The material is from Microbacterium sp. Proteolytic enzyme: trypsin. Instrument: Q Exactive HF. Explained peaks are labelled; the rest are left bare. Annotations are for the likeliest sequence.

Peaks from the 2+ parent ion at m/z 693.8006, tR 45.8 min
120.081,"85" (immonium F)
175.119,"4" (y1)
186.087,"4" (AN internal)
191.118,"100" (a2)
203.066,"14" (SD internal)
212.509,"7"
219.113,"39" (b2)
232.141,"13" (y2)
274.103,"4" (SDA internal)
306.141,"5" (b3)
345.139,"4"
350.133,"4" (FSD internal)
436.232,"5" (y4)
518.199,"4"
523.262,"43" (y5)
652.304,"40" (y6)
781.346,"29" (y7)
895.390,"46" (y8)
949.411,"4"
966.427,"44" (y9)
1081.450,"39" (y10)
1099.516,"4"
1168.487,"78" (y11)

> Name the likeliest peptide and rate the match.
AFSDANEESGFGR
Match confidence: 0.99
Other contenders: none

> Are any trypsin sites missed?
Count: 0.

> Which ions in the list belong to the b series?
b2 and b3.

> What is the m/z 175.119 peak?
m/z 175.119 is due to y1, that is, the last residue (R), charge 1+.